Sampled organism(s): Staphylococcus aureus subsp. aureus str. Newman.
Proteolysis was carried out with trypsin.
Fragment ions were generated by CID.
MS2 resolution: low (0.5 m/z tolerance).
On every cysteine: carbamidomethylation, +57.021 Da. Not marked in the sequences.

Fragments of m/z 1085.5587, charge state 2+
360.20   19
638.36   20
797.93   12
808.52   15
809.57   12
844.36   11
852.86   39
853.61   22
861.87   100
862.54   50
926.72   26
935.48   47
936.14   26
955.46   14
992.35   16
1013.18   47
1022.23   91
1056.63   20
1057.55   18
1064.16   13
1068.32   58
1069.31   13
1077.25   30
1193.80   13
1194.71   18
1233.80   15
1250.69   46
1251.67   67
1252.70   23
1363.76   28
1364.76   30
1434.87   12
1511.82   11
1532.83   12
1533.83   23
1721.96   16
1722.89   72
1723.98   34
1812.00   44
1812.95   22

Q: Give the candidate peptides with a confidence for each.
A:
- STIFPNFIGHTFAVYDGRK | 0.99

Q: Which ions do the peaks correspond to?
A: 861.87: y15^2; 1250.69: y11; 1363.76: y12; 638.36: y5; 1056.63: y9; 360.20: y3; 1721.96: y15; 808.52: y7; 955.46: y8; 1193.80: y10; 1532.83: b14

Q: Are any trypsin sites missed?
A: 1 (after R18).

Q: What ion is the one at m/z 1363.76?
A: That's y12 at m/z 1363.76, in other words the last 12 residues (IGHTFAVYDGRK), charge 1+.